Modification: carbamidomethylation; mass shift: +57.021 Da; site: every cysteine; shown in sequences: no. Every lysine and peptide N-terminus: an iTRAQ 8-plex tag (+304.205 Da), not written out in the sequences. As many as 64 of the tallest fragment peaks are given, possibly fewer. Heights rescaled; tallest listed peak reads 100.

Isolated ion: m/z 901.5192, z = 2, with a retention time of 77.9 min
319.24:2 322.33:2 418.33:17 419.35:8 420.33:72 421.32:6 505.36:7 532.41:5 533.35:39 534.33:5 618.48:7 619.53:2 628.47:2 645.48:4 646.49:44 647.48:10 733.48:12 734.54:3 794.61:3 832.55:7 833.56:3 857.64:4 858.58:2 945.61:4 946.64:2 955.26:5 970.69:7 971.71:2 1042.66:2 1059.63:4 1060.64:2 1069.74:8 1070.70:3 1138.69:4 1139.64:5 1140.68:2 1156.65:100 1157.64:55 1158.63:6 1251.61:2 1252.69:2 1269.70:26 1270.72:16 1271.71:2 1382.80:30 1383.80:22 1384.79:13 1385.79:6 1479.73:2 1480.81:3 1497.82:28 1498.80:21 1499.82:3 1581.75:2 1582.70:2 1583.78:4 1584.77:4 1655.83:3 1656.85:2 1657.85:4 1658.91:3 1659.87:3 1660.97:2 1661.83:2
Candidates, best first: {"DILPNLVSLDVSGR": "99%"}
Modified residues: only the fixed ones
Elemental formula: C72[13C]7H136N21[15N]O25
Precursor error: -0.8 ppm
Cleavages seen: 9 of 13
Observed mass: 1801.024 Da
Ions assigned: {"y3": 319.24, "y4": 418.33, "b1": 420.33, "b1 M+1": 421.32, "a2": 505.36, "y5 or b2": 533.35, "a3": 618.48, "b3 or y6": 646.49, "y7": 733.48, "y7 M+1": 734.54, "y8": 832.55, "y8 M+1": 833.56, "b5": 857.64, "b5 M+1": 858.58, "y9": 945.61, "y9 M+1": 946.64, "b6": 970.69, "b6 M+1": 971.71, "y10-NH3": 1042.66, "y10": 1059.63, "y10 M+1": 1060.64, "b7": 1069.74, "b7 M+1": 1070.70, "y11": 1156.65, "y11 M+1": 1157.64, "y12": 1269.70, "y12 M+1": 1270.72, "y13": 1382.80, "y13 M+1": 1383.80}

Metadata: The biological material was derived from Rattus rattus. Conditions of this sample: material: INS-1E insulinoma cells; strain: INS-1E. Digestion protease: trypsin. Acquired on LTQ Orbitrap Velos with CID. MS2 resolution: low (0.5 m/z tolerance).